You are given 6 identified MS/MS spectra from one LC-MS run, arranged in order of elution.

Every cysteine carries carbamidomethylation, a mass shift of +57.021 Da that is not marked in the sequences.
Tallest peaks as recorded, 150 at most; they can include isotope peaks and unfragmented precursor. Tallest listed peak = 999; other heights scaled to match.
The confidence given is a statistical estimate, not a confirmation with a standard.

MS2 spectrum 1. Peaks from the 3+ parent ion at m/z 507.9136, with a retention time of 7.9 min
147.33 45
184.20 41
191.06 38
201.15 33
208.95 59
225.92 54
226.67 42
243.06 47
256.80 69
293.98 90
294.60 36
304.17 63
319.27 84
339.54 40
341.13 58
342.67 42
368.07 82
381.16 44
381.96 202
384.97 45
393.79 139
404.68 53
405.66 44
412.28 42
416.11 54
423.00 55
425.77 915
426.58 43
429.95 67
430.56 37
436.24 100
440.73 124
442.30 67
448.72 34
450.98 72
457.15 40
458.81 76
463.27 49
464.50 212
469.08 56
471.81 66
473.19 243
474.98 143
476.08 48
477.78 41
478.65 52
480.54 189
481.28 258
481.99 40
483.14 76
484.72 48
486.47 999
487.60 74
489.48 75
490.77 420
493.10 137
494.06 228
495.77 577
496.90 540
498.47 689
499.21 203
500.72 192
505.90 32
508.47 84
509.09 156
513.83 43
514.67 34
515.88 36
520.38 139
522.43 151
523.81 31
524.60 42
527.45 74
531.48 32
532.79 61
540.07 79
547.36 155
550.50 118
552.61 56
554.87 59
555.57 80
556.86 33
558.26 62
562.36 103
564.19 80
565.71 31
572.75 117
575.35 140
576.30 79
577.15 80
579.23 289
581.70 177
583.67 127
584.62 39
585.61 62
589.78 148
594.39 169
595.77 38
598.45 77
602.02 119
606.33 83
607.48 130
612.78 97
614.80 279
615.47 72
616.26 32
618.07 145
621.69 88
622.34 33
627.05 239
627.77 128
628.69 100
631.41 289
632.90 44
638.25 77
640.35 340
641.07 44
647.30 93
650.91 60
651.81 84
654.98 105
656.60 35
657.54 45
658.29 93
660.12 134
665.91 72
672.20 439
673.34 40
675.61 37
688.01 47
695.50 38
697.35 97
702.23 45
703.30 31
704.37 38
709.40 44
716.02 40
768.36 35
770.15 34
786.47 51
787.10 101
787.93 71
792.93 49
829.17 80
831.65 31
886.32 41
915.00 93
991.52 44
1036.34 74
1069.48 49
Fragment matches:
b2	243.06
y2	293.98
y6++	368.07
y7++	425.77
y4	494.06
b10++	550.50
b11++	614.80
y11++	640.35
b6	672.20
b6 13C	673.34
b7	787.10
y9	1036.34
What it could be:
#1 NKENADDKIAEM[Oxidation]K (high)
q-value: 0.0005
Residues whose order the peaks leave open: N1-K2, E3-N4, A5-D6, K8-I9, M12-K13

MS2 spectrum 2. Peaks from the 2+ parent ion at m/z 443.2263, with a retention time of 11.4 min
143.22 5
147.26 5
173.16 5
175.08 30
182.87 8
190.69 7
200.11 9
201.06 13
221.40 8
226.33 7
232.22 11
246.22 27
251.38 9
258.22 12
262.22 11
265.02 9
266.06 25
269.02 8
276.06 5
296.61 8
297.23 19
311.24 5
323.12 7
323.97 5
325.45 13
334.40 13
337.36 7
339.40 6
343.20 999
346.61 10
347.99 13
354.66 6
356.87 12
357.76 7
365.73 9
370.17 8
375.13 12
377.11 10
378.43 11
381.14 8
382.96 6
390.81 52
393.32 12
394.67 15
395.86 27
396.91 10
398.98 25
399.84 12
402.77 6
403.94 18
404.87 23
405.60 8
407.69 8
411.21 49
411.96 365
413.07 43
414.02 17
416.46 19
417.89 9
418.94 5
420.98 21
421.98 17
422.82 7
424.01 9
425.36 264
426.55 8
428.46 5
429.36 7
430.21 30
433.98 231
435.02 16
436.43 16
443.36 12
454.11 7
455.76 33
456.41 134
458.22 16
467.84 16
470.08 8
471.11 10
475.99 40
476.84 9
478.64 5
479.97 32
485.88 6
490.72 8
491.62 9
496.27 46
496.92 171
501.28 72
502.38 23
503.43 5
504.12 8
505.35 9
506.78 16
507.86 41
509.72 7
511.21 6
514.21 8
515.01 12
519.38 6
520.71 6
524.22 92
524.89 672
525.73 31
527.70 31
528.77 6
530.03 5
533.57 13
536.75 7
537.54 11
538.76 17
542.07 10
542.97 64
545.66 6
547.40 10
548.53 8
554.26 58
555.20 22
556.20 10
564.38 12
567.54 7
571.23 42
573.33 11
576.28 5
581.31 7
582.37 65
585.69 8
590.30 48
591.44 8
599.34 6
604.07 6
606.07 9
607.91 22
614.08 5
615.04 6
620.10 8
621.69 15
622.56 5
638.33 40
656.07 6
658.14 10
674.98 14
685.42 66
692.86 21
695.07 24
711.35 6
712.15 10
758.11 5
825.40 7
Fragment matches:
y1	175.08
y2	246.22
y3	343.20
b4-H2O	411.96
b4	430.21
p-H2O++	433.98
y4	456.41
y5-NH3	554.26
y5-NH3 13C	555.20
y5	571.23
y6	685.42
What it could be:
#1 EANDLPAR (high)
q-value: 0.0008
Residues whose order the peaks leave open: E1-A2

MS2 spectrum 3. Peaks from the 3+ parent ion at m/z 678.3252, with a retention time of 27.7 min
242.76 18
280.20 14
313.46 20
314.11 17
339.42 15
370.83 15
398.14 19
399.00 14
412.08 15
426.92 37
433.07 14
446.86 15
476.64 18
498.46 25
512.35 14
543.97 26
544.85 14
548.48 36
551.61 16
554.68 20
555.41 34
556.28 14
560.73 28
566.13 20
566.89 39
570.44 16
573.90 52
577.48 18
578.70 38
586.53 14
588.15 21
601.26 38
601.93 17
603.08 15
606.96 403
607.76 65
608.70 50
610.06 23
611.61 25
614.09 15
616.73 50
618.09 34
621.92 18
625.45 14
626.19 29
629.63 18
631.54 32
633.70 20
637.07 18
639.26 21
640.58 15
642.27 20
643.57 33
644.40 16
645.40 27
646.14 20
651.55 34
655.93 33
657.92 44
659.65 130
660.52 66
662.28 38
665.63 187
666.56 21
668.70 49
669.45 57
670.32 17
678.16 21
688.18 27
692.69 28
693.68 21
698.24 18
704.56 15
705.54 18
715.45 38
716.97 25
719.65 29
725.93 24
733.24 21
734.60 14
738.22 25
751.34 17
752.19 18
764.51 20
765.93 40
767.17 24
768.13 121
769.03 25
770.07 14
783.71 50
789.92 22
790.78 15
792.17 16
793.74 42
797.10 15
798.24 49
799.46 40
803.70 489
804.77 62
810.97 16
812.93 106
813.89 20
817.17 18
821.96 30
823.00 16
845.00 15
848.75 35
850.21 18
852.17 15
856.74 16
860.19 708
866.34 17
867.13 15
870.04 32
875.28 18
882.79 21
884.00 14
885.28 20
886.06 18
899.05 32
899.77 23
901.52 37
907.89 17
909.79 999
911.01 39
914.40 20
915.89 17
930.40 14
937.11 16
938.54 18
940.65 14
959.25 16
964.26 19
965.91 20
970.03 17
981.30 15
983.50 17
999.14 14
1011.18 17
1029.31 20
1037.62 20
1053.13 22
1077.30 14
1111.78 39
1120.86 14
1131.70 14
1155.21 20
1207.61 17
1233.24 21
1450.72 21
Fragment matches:
y16+++	606.96
b6	645.40
y13++	768.13
y14++	803.70
y15++	860.19
y16++	909.79
What it could be:
#1 DVVLAM[Oxidation]DAASSEFYNKEK (fairly high)
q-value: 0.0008
Residues whose order the peaks leave open: D1-V2, D7-K18

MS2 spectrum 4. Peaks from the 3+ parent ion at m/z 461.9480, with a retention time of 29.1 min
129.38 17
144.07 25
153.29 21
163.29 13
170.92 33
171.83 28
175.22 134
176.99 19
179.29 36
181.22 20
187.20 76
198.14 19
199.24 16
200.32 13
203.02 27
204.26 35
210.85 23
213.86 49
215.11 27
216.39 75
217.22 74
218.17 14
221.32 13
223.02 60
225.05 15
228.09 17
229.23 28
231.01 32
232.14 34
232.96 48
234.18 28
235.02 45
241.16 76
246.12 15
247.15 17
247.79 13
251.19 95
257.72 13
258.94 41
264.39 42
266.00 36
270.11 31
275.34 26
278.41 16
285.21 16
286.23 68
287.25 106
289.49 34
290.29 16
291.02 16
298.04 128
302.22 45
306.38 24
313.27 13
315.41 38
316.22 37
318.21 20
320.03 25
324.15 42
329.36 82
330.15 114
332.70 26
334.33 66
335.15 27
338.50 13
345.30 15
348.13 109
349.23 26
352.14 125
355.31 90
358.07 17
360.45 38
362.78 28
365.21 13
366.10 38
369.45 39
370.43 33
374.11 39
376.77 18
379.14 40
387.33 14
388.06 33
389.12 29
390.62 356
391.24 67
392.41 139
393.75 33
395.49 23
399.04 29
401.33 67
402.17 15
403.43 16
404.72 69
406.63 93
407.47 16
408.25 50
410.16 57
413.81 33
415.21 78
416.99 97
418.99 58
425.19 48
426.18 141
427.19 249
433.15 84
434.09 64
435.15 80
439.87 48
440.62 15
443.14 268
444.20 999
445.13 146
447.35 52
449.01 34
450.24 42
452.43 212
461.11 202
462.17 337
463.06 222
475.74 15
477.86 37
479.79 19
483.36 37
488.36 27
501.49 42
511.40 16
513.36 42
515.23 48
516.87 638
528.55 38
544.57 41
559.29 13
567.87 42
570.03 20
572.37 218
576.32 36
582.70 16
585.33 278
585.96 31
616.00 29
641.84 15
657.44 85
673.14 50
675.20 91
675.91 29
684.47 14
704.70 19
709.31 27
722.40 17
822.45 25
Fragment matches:
y1	175.22
y2	232.14
b6-H2O++	329.36
b3	352.14
y7++	355.31
y11+++	390.62
b7++	406.63
y5	515.23
y10++	516.87
y6	572.37
y11++	585.33
b6-H2O	657.44
b6	675.20
y7	709.31
y8	822.45
What it could be:
#1 TLHPLIHGGLLGR (high)
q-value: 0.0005
Residues whose order the peaks leave open: T1-L2, P4-L5, G9-L11

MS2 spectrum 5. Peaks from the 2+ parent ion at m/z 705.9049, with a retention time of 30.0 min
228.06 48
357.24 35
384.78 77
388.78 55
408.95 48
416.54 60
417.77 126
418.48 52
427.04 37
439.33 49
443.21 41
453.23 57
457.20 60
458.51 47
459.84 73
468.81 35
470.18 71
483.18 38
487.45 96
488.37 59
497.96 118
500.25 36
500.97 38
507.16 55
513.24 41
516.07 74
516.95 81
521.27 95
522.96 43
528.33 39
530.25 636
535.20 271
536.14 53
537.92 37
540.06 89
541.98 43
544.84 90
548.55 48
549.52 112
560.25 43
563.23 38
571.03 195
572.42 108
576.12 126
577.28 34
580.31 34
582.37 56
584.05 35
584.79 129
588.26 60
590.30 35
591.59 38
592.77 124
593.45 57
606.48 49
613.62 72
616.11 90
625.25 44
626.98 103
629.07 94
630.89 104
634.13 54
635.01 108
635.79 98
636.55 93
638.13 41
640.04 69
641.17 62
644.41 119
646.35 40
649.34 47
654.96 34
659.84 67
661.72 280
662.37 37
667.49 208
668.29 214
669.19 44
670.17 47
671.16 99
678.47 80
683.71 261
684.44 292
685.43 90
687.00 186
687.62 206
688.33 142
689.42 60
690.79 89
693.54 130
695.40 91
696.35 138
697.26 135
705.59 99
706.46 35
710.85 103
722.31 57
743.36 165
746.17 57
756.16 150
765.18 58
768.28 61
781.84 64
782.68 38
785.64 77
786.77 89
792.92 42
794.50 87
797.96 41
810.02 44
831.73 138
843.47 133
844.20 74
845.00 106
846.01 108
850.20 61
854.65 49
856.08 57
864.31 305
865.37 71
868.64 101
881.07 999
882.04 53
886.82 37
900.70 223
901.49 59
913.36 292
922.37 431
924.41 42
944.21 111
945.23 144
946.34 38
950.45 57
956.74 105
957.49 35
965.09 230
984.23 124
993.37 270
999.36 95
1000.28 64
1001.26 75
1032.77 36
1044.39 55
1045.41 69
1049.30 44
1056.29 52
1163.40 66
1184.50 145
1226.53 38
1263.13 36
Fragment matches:
b4	427.04
a5	470.18
y5	530.25
y11++	549.52
y6	629.07
b7	668.29
b7 13C	669.19
y7	743.36
b9-NH3	864.31
b9-NH3 13C	865.37
b9	881.07
b9 13C	882.04
y9	913.36
b12	1163.40
y12	1226.53
What it could be:
#1 IAELAGLNVPANTK (high)
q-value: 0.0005
Residues whose order the peaks leave open: I1-A2, G6-L7, P10-N12, T13-K14

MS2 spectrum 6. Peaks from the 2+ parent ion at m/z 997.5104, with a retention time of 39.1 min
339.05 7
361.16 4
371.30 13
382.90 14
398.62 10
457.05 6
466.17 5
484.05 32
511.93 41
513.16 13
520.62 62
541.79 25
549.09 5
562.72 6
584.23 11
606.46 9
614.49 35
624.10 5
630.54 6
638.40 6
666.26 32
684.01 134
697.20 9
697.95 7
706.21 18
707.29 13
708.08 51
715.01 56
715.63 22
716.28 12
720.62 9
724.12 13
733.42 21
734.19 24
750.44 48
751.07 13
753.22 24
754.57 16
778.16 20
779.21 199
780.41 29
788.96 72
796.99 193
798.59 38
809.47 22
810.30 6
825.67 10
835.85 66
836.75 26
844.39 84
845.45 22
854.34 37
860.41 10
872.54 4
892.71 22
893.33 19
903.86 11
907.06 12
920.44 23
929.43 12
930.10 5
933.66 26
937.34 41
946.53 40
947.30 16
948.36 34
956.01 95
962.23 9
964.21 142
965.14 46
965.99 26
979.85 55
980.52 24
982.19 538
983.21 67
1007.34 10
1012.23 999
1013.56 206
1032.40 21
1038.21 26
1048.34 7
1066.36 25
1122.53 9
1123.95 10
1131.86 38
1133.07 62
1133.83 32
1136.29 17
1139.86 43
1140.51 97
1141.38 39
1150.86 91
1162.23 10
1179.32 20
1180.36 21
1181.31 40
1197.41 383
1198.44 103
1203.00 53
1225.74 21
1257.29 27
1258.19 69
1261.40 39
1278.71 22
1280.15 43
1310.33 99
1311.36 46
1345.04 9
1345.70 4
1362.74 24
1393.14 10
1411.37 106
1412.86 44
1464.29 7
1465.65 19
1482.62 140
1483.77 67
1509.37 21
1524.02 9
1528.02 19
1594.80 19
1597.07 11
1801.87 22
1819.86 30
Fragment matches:
a5	484.05
b5	511.93
b7-H2O	666.26
b7	684.01
y5	715.01
b8-H2O	779.21
b8-H2O 13C	780.41
b8	796.99
y6	844.39
y6 13C	845.45
b9	854.34
b10-H2O	964.21
b10-H2O 13C	965.14
b10	982.19
b10 13C	983.21
y8	1012.23
y9	1140.51
y9 13C	1141.38
y10-H2O	1179.32
y10-NH3	1180.36
y10	1197.41
y10 13C	1198.44
b13-H2O	1261.40
y11	1310.33
y11 13C	1311.36
y12	1411.37
y13	1482.62
y13 13C	1483.77
What it could be:
#1 LGDLIATLGQPAETM[Oxidation]EYR (high)
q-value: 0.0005
Residues whose order the peaks leave open: L1-I5, P11-A12, T14-R18

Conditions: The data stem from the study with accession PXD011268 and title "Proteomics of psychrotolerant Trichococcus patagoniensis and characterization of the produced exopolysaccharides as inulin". The sample comes from Trichococcus patagoniensis. The study examines cold adaptation in the psychrotolerant bacterium Trichococcus patagoniensis, which grows best at 30 °C but can grow below 0 °C and produces exopolysaccharide in the cold. Proteomes of cells grown at 0 °C and 30 °C were compared in quadruplicate cultures. Each sample was split into 4 gel slices, and the exopolysaccharide was characterised. Recorded for this sample: strain: DSM 18806T; material: cells; treatment: growth at 30 °C; extract: French press lysate, in-gel tryptic digest; fraction: gel slice b. The peptides result from digestion with trypsin. Setup: LTQ Orbitrap, CID. MS2 resolution: low (0.5 m/z tolerance).